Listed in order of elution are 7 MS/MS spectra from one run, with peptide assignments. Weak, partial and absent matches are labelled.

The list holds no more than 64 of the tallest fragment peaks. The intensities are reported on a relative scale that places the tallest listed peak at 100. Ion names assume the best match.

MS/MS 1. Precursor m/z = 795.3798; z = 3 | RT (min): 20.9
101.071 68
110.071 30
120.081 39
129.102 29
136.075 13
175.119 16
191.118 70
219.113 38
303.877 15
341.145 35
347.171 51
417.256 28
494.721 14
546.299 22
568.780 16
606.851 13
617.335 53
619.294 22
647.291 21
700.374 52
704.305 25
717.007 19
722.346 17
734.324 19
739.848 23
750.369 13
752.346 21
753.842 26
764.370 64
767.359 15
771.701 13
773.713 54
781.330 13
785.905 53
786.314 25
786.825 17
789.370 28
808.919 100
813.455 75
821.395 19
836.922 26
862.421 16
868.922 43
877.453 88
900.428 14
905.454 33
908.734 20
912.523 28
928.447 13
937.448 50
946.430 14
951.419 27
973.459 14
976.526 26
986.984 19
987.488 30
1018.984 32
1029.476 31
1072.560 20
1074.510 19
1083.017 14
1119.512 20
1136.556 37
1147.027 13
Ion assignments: y3 +NRK at 417.256; y4 +E at 546.299; y5 +A at 617.335; y6 +M[Oxidation] at 764.370; y7 +I at 877.453; y8 +V at 976.526; y9 +C[Carbamidomethyl] at 1136.556; y9^2 at 568.780; y14^2 at 868.922; y15^2 +H at 937.448; y16^2 +Y at 1018.984; y17^2 +Q at 1083.017; y17^3 at 722.346; b2 +AF at 219.113; b3 +Q at 347.171; b5 +YH at 647.291; b6 +S at 734.324; b7 +K at 862.421; b9 +EQ at 1119.512; b11^2 +QC[Carbamidomethyl] at 704.305; b12^2 +V at 753.842; y1-H2O at 129.102; y6-CH4SO at 700.374; y7-CH4SO at 813.455; y8-CH4SO at 912.523; y9-CH4SO at 1072.560; y14-CH4SO^2 at 836.922; y15-CH4SO^2 at 905.454; y15-H2O^2 at 928.447; y16-CH4SO^2 at 986.984; y17-NH3^2 at 1074.510; b8-H2O at 973.459; a2 at 191.118; a5 at 619.294; precursor-CH4SO^3 at 773.713; precursor-NH3^3 at 789.370; imm. Q at 101.071; imm. H at 110.071; imm. F at 120.081; imm. Y at 136.075; y16-CH4SO^2 13C at 987.488
Proposed sequence: AFQYHSKEQQC[Carbamidomethyl]VIM[Oxidation]AENRK at M+1 (prob. 99%)
Measured neutral mass: 2383.118 Da (M+1 peak)
Order not shown by the fragments: A1-F2, E8-Q9, N17-K19

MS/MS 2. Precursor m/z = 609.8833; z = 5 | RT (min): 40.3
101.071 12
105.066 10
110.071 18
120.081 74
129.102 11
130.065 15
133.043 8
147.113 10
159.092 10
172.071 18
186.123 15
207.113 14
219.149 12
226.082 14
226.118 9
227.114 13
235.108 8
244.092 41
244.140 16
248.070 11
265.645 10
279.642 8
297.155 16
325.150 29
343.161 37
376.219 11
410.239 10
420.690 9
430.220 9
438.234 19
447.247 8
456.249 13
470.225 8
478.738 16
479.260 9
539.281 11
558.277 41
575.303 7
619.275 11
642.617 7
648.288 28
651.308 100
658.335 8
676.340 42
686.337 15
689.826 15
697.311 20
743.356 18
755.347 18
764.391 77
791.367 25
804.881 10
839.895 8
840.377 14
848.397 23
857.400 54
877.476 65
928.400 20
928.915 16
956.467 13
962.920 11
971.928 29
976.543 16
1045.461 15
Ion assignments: y1 +K at 147.113; y3 +TQ at 376.219; y4 +Y at 539.281; y5 +H at 676.340; y5^3 at 226.118; y6 +N[Deamidated] at 791.367; y11^2 at 689.826; y12^2 +M at 755.347; y13^2 +V at 804.881; y14^2 +S at 848.397; y15^3 +C[Carbamidomethyl] at 619.275; y16^2 +S at 971.928; y16^3 at 648.288; y17^2 +F at 1045.461; y17^3 at 697.311; b2 +SR at 244.140; b3 +W at 430.220; b4 +Q at 558.277; b4^2 at 279.642; b5 +Q at 686.337; b6 +G at 743.356; b7 +N at 857.400; b8 +V at 956.467; b8^2 at 478.738; y1-H2O at 129.102; y5-H2O at 658.335; y16-H2O^2 at 962.920; b2-NH3 at 227.114; b7-NH3 at 840.377; b7-NH3^2 at 420.690; b8-NH3^2 at 470.225; GN internal at 172.071; FS-CO internal at 207.113; FS internal at 235.108; SC[Carbamidomethyl] internal at 248.070; imm. Q at 101.071; imm. H at 110.071; imm. F at 120.081; imm. C(cam) at 133.043; imm. W at 159.092
Proposed sequence: SRWQQGNVFSC[Carbamidomethyl]SVMHEALHN[Deamidated]HYTQK (prob. 98%)
Measured neutral mass: 3044.380 Da
Order not shown by the fragments: S1-R2, H15-H19, T23-Q24

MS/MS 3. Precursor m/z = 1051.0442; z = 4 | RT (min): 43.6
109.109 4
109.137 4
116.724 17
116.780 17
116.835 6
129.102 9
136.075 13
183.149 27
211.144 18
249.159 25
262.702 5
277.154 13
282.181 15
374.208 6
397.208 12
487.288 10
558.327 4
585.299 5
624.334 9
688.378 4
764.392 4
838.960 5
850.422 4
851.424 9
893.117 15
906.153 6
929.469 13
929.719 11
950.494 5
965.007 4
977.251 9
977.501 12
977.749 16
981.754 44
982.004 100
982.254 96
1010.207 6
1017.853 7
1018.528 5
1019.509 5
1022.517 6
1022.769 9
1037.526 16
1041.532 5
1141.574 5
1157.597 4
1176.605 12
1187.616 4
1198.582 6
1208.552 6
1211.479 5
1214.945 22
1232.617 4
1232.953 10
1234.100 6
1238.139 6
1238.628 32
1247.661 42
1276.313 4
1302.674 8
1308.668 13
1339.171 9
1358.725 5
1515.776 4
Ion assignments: y7 at 764.392; y8 +S at 851.424; y9 +V at 950.494; y10 +S at 1037.526; y12 +PI at 1247.661; y12^2 at 624.334; y13^2 +K at 688.378; y16^2 +TSL at 838.960; y18^2 +HD at 965.007; y22^2 at 1187.616; y23^2 +T at 1238.139; y25^2 +IK at 1358.725; y25^3 at 906.153; y32^3 at 1157.597; y33^3 +G at 1176.605; y34^3 +N[Deamidated] at 1214.945; y36^3 +IA at 1276.313; y37^3 +P at 1308.668; y37^4 at 981.754; y38^4 +Y at 1022.517; b2 +LY at 277.154; b3 +P at 374.208; b4 +I at 487.288; b5 +A at 558.327; b34^3 at 1238.628; y1-H2O at 129.102; y10-H2O at 1019.509; a2 at 249.159; PIA internal at 282.181; PIAN[Deamidated] internal at 397.208; imm. Y at 136.075; y37^4 13C at 982.004; y37^4 13C2 at 982.254; y38^4 13C at 1022.769
Proposed sequence: LYPIAN[Deamidated]GNNQSPVDIKTSETKHDTSLKPISVSYNPATAK at M+1 (prob. 55%) / LYPIANGN[Deamidated]NQSPVDIKTSETKHDTSLKPISVSYNPATAK at M+1 (prob. 10%) / LYPIANGNN[Deamidated]QSPVDIKTSETKHDTSLKPISVSYNPATAK at M+1 (prob. 10%) / LYPIANGNNQSPVDIKTSETKHDTSLKPISVSYNPATAK at M+2 (prob. 5%)
Deamidation and a 13C precursor both add about 1 Da.
Species: Homo sapiens
Measured neutral mass: 4200.148 Da (M+1 peak)

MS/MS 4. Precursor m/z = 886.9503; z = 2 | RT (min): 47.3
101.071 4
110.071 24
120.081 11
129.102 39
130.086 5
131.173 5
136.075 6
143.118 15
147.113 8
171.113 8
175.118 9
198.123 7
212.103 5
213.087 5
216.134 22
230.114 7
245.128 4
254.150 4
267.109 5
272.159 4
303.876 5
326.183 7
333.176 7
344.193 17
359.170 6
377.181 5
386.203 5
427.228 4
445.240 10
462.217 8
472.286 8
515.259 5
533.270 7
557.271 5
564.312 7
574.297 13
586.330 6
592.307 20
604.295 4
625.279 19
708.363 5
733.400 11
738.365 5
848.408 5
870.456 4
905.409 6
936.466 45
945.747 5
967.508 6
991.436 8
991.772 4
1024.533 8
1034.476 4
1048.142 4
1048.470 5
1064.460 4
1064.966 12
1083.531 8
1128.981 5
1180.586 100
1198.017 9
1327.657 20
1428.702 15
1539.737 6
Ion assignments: y1 +K at 147.113; y3 +GE at 333.176; y4 +E at 462.217; y5 +Y at 625.279; y6 +I at 738.365; y8 +PT at 936.466; y9 +F at 1083.531; y10 +P at 1180.586; y11 +F at 1327.657; y12 +T at 1428.702; b2 +SK at 216.134; b3 +Q at 344.193; b4 +T at 445.240; b5 +F at 592.307; y1-H2O at 129.102; y1-NH3 at 130.086; y9-H2O^2 at 533.270; y13-NH3 at 1539.737; b2-H2O at 198.123; b3-H2O at 326.183; b4-H2O at 427.228; b5-H2O at 574.297; a5 at 564.312; QT-H2O internal at 212.103; QT internal at 230.114; FP internal at 245.128; QTF-H2O internal at 359.170; QTF internal at 377.181; PTIYE internal at 604.295; imm. Q at 101.071; imm. F at 120.081; imm. Y at 136.075
Proposed sequence: SKQTFPFPTIYEGEK at M+1 (prob. 99%)
Species: Homo sapiens
Measured neutral mass: 1771.886 Da (M+1 peak)
Order not shown by the fragments: S1-K2, P8-T9, G13-E14

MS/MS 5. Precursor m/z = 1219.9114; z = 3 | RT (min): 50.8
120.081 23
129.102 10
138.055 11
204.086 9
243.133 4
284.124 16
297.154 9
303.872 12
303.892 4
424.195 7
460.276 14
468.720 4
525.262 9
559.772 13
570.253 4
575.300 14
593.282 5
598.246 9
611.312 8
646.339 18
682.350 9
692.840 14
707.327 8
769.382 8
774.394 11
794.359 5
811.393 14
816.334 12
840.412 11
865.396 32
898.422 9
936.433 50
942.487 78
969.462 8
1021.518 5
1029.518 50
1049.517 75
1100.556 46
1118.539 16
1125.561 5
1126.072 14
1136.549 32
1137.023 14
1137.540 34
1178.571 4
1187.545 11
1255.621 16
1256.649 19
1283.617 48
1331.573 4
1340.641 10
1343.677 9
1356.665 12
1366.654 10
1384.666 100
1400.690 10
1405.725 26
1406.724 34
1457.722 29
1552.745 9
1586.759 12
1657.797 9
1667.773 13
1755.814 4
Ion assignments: y4 at 460.276; y5 +D at 575.300; y6 +A at 646.339; y7 +Q at 774.394; y9 +PA at 942.487; y10 +S at 1029.518; y11 +A at 1100.556; y13 +GV at 1256.649; y14 +S at 1343.677; y15 +G at 1400.690; y16 +G at 1457.722; y17 +E at 1586.759; y18 +A at 1657.797; y25^2 at 1137.023; y26^2 +T at 1187.545; b4 at 593.282; b5 +N at 707.327; b6 +S at 794.359; b7 +A at 865.396; b8 +A at 936.433; b8^2 at 468.720; b9 +L at 1049.517; b9^2 at 525.262; b10 +S at 1136.549; b11 +F at 1283.617; b12 +T at 1384.666; b12^2 at 692.840; b14 +PA at 1552.745; b15 +D at 1667.773; y2-H2O at 243.133; b7-H2O^2 at 424.195; b10-H2O at 1118.539; b10-H2O^2 at 559.772; b12-H2O at 1366.654; a9 at 1021.518; a11 at 1255.621; a12 at 1356.665; PAD internal at 284.124; PAQ internal at 297.154; PAQADK internal at 611.312; imm. F at 120.081
Proposed sequence: RYC[Carbamidomethyl]INSAALSFTPADSSGTAEGGSGVASPAQADKAEL at M+1 (prob. 99%)
Species: Homo sapiens
Measured neutral mass: 3656.712 Da (M+1 peak)
Order not shown by the fragments: R1-I4, P13-A14, S16-T19, G25-V26, P29-A30, K34-L37

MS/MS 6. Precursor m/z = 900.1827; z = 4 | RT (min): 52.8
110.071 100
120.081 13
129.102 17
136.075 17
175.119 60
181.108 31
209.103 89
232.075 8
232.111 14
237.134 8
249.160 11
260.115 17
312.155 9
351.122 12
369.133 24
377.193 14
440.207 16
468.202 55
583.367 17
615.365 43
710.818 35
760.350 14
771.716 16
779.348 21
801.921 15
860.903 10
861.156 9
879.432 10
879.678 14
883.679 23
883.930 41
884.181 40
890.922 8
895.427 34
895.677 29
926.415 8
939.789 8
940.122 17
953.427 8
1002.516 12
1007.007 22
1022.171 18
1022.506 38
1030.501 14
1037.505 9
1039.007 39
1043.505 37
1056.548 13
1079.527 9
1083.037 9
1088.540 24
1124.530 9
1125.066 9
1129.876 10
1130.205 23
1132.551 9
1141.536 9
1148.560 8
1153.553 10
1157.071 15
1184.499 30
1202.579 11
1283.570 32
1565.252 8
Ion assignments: y1 +R at 175.119; y10^2 at 615.365; y13^2 +EED at 801.921; y18^2 at 1039.007; y19^2 +V at 1088.540; y20^2 +H at 1157.071; y20^3 at 771.716; y24^3 at 939.789; y27^3 +PVD at 1043.505; y29^3 +C[Carbamidomethyl]V at 1129.876; y30^3 +A at 1153.553; b2 +HA at 209.103; b3 +C[Carbamidomethyl] at 369.133; b4 +V at 468.202; b7 +PVD at 779.348; b8 +F at 926.415; b10 +EE at 1184.499; b11 +V at 1283.570; b12^2 +H at 710.818; b13^2 +V at 760.350; y10-CH4SO^2 at 583.367; y18-CH4SO^2 at 1007.007; y18-NH3^2 at 1030.501; y19-CH4SO^2 at 1056.548; y19-H2O^2 at 1079.527; y20-CH4SO^2 at 1125.066; y20-NH3^2 at 1148.560; b3-H2O at 351.122; a2 at 181.108; a4 at 440.207; precursor-CH4SO^4 at 883.679; precursor-NH3^4 at 895.427; AC[Carbamidomethyl] internal at 232.075; VH internal at 237.134; PVD internal at 312.155; imm. H at 110.071; imm. F at 120.081; precursor-CH4SO^4 13C at 883.930; precursor-CH4SO^4 13C2 at 884.181; precursor-NH3^4 13C at 895.677; y24^3 13C at 940.122; y29^3 13C at 1130.205
Proposed sequence: HAC[Carbamidomethyl]VPVDFEEVHVSSNADEEDIRNAIM[Oxidation]AIRR at M+2 (prob. 90%)
Species: Homo sapiens
Measured neutral mass: 3596.702 Da (M+2 peak)
Order not shown by the fragments: P5-D7, S14-D18, E19-D21, I22-R30

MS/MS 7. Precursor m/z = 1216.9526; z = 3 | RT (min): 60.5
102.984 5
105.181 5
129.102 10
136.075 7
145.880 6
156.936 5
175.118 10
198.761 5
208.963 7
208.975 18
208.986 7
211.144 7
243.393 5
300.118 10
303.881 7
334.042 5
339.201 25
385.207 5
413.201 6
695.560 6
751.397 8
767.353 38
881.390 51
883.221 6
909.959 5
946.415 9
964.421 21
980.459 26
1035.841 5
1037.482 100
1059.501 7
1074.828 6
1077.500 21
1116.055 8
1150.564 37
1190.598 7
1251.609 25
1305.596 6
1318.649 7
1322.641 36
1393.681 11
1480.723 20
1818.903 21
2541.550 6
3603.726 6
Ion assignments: y1 +R at 175.118; y6 at 767.353; y7 +N at 881.390; y8 +V at 980.459; y9 +G at 1037.482; y10 +L at 1150.564; y11 +T at 1251.609; y12 +A at 1322.641; y13 +A at 1393.681; y14 +S at 1480.723; y17 +PLQ at 1818.903; y17^2 at 909.959; y21^2 at 1116.055; b9 at 964.421; b10 +L at 1077.500; b11 +I at 1190.598; b12 +Q at 1318.649; b9-H2O at 946.415; b10-H2O at 1059.501; IP internal at 211.144; PSD internal at 300.118; PLQ internal at 339.201; PSDI internal at 413.201; imm. Y at 136.075
Proposed sequence: TEAVFSEEALIQVPSDIPLQSAATLGVNPC[Carbamidomethyl]TAYR at M+1 (prob. 90%)
Species: Homo sapiens
Measured neutral mass: 3647.836 Da (M+1 peak)
Order not shown by the fragments: T1-A9, P14-I17, P18-Q20, P29-Y33

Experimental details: The origin of the sample is Homo sapiens. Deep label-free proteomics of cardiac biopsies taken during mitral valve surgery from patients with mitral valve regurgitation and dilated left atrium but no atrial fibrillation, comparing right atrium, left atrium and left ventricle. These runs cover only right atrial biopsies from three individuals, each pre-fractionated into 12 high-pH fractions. Experimental condition: material: right atrium biopsy; clinical group: mitral valve regurgitation; fraction: 4. Protein digestion was performed with trypsin. Acquisition: HCD on Q Exactive.